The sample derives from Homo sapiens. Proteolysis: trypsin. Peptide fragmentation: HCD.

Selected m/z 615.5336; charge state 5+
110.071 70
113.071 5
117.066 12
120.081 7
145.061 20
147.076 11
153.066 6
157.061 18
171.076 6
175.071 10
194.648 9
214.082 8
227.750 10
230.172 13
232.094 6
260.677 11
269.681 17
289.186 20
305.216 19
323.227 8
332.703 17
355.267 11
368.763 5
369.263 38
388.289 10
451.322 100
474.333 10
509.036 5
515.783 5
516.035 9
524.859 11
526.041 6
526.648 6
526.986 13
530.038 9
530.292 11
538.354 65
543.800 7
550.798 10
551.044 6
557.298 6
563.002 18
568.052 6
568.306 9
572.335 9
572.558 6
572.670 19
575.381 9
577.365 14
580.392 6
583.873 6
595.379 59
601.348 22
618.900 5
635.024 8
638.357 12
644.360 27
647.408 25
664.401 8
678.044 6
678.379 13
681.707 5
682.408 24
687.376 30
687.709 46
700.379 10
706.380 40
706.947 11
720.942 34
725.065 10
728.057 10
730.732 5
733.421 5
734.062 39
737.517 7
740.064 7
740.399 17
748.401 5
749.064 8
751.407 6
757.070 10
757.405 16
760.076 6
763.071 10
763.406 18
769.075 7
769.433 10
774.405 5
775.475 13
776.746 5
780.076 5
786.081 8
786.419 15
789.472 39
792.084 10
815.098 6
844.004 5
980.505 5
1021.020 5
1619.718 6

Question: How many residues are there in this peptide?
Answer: It contains 21 residues.

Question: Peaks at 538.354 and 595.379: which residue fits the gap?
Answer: Gap of 57.025 observed, consistent with residue mass 57.021 for glycine (G).

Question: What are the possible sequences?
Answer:
1. [TMTpro]-K[TMTpro]PLTTSGFHHSEEGTSSSGSK[TMTpro] (confidence 99%)

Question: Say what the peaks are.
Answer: 110.071 = imm(H); 117.066 = SG-CO internal; 120.081 = imm(F); 145.061 = SG internal; 147.076 = SS-CO internal; 157.061 = SS-H2O internal; 175.071 = SS internal; 214.082 = SSG-H2O internal; 232.094 = SSG internal; 260.677 = y2-H2O++; 269.681 = y2++; 289.186 = y3-H2O++; 305.216 = tag ion; 332.703 = y4-H2O++; 369.263 = b1++; 451.322 = y1+; 474.333 = b3++; 524.859 = b4++; 526.648 = b9+++; 538.354 = y2+; 557.298 = PLTTSG internal; 572.335 = b10+++; 575.381 = b5++; 577.365 = y3-H2O+; 595.379 = y3+; 601.348 = b11+++; 618.900 = b6++; 644.360 = b12+++; 647.408 = b7++; 664.401 = y4-H2O+; 682.408 = y4+; 687.376 = b13+++; 687.709 = b13+++ isotope; 706.380 = b14+++; 720.942 = b8++; 737.517 = b1+; 740.064 = b15+++; 740.399 = b15+++ isotope; 769.075 = b16+++; 769.433 = y5+; 789.472 = b9++

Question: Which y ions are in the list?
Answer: y1, y2, y3, y4 and y5.

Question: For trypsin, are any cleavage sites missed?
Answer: No site was missed.

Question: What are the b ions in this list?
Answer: b1, b3, b4, b5, b6, b7, b8, b9, b10, b11, b12, b13, b14, b15 and b16.